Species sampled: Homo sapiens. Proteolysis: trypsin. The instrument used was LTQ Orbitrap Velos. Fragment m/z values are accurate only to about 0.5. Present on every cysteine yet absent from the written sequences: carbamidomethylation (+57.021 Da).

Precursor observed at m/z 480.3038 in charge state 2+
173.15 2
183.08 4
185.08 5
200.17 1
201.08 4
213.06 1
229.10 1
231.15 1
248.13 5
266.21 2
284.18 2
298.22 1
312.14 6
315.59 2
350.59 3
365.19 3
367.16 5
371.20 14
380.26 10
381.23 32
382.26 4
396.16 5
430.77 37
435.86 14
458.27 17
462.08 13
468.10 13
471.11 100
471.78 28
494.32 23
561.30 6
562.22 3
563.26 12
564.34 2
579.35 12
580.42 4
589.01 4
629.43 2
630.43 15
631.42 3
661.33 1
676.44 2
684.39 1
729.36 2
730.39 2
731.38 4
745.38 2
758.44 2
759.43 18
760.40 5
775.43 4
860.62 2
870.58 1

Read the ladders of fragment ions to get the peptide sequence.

Precursor m/z 480.3038, charge 2+, neutral mass 958.593 Da.

From the C-terminus, the y series, with water plus one proton (19.018) as its origin:
y? 185.08: +166.06 = a stretch of undetermined residues
y? 284.18: +99.10 = V
y? 381.23: +97.05 = P
y? 494.32: +113.09 = L/I
y? 630.43: +136.11 = a stretch of undetermined residues
y? 759.43: +129.00 = E
Subtracting the last y ion from MH+: 200.17 = a gap (could be A + E, or L/I + S, or T + V, in either order)

b series (read from the N-terminus; start 1.007, a proton):
b2 201.08: +200.07 = a gap (could be A + E, or L/I + S, or T + V, in either order)
b? 579.35: +378.27 = a stretch of undetermined residues
b? 676.44: +97.09 = P
b? 775.43: +98.99 = V
From the end of the b ladder to the whole peptide (MH+, less water): 166.16 = a stretch of undetermined residues

Reading, N- to C-terminus: <200.07>E<136.11>LPV<166.06> (unresolved stretches are given as masses). L = Leu or Ile.

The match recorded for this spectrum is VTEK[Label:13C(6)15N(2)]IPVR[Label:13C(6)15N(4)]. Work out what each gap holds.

VT weighs 200.116, for the gap of 200.07.
K[Label:13C(6)15N(2)] weighs 136.109, for the gap of 136.11.
R[Label:13C(6)15N(4)] weighs 166.109, for the gap of 166.06.
Calculated mass 958.593 Da; observed 958.593 Da.

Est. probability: 99%
Fragment annotation:
* 173.15 = a2+
* 183.08 = b2-H2O+
* 185.08 = y1+
* 201.08 = b2+
* 266.21 = y2-H2O+
* 284.18 = y2+
* 312.14 = b3-H2O+
* 371.20 = y6-H2O++
* 380.26 = y6++
* 381.23 = y3+
* 382.26 = y3+ iso1
* 430.77 = y7++
* 471.11 = precursor-H2O++
* 494.32 = y4+
* 561.30 = b5-H2O+
* 579.35 = b5+
* 580.42 = b5+ iso1
* 630.43 = y5+
* 631.42 = y5+ iso1
* 676.44 = b6+
* 758.44 = b7-NH3+
* 759.43 = y6+
* 760.40 = y6+ iso1
* 775.43 = b7+